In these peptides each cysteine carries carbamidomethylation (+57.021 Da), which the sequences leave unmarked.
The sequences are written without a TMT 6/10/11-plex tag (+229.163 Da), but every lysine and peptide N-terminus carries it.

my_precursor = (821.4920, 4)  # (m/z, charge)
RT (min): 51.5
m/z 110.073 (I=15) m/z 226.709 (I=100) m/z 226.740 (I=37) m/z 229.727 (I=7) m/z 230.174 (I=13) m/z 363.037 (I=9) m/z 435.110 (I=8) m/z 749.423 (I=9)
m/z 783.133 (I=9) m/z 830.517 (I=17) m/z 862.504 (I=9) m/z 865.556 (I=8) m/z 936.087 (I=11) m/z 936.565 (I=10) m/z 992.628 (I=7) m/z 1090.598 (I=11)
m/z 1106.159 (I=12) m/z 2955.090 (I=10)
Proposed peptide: EATAFLLDVLKPNLPEHAFLQTK
Confidence: 90%
Chemical formula: C145[13C]12H251N32[15N]3O40
Calculated monoisotopic mass: 3281.8996 Da
Precursor error: +12.0 ppm
Observed mass: 3281.939 Da
Order taken from the database: E1-F5, L7-D8, V9-K11, P12-N13, P15-H17, F19-K23
Peaks accounted for: 830.517 -> b11 2+, 110.073 -> Imm-H, 230.174 -> cleaved tag, 1090.598 -> b8, 936.087 -> b13 2+, 936.565 -> y6, 749.423 -> b5, 862.504 -> b6, 783.133 -> b17 3+, 865.556 -> y5, 992.628 -> b14 2+

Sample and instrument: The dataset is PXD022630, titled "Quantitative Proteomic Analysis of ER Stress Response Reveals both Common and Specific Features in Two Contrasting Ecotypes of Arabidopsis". The sample was taken from Arabidopsis thaliana. Cleavage enzyme: trypsin. Mass spectrometer: Q Exactive. Fragmentation method: HCD.